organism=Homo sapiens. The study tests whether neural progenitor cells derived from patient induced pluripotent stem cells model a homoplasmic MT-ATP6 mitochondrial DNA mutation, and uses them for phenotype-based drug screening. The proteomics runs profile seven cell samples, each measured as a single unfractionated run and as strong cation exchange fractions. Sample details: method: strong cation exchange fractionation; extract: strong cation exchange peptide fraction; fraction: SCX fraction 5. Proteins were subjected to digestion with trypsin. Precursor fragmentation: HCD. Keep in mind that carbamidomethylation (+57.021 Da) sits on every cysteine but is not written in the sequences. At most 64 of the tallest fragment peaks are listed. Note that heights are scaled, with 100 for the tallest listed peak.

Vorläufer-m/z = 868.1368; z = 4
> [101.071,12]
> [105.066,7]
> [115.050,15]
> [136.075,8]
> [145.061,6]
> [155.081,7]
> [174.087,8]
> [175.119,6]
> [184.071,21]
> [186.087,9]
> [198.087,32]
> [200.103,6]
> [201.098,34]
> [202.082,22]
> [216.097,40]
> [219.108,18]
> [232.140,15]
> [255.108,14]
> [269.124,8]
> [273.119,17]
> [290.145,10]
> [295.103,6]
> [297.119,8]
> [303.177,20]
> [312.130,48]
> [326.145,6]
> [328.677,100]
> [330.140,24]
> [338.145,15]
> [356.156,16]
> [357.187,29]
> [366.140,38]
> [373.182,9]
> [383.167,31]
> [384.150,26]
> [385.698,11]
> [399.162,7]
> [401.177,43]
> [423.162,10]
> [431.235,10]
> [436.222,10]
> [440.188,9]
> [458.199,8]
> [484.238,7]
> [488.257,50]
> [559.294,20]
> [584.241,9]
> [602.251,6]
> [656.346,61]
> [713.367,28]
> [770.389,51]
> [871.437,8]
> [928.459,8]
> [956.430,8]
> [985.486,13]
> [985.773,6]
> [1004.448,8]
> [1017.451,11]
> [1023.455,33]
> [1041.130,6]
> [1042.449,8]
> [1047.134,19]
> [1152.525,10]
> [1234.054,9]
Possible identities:
1) GGSQAGGSGSAGQYGSDQQHHLGSGSGAGGTGGPAGQAGR isolated at M+1 (0.90)
Modified residues: none; Elemental formula: C136H210N52O56; Calculated mass: 3467.5183 Da; Protein match: Myozenin-1 (MYOZ1, Q9NP98); Location: 114-153; Species: Homo sapiens; Precursor neutral mass: 3468.518 Da (M+1 peak); Residues the ladder does not order: G7-S8, G9-Q13, G15-A28
Labelled peaks: 101.07 = imm Q, 115.05 = b2, 136.08 = imm Y, 145.06 = GS internal, 155.08 = GP internal, 174.09 = a3, 175.12 = y1, 184.07 = b3-H2O, 186.09 = GQ internal, 198.09 = SQ-H2O internal, 200.10 = QA internal, 202.08 = b3, 216.10 = SQ internal, 232.14 = y2, 255.11 = GSQ-H2O internal, 273.12 = GSQ internal, 303.18 = y3, 312.13 = b4-H2O, 328.68 = y7²⁺, 330.14 = b4, 357.19 = y8²⁺, 373.18 = a5, 383.17 = b5-H2O, 384.15 = b5-NH3, 385.70 = y9²⁺, 401.18 = b5, 431.24 = y4, 436.22 = y10²⁺, 440.19 = b6-H2O, 458.20 = b6, 484.24 = y12-H2O²⁺, 488.26 = y5, 559.29 = y6, 584.24 = b8-H2O, 602.25 = b8, 656.35 = y7, 713.37 = y8, 770.39 = y9, 871.44 = y10, 928.46 = y11, 956.43 = y32³⁺, 985.49 = y12, 1004.45 = y34³⁺, 1023.46 = y35³⁺, 1047.13 = y36³⁺, 1152.53 = y26²⁺, 1234.05 = y27²⁺